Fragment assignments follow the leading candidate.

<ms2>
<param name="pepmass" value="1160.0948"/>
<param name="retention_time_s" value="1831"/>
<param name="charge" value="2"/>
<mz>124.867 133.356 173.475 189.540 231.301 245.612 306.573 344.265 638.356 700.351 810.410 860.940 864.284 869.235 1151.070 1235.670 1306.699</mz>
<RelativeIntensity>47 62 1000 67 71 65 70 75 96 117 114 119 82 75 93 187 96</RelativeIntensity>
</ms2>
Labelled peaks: y6 = 638.356, b7 = 700.351, y16++ = 810.410, y17++ = 860.940, p-H2O++ = 1151.070, y12 = 1235.670, y13 = 1306.699
Proposed peptides:
- ALLGEDTPSEAPAAETKPTPAPR, low

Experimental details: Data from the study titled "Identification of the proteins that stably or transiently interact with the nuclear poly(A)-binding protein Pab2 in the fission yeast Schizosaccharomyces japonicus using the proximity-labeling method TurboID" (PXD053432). The sample originates from Schizosaccharomyces japonicus. Sample details: material: vegetative cells; genotype: Pab2-TurboID fusion; treatment: bait: Pab2-TurboID proximity labeling; extract: streptavidin enrichment of biotinylated proteins. Enzymatic digestion was performed using trypsin. Measured on Orbitrap Fusion (HCD).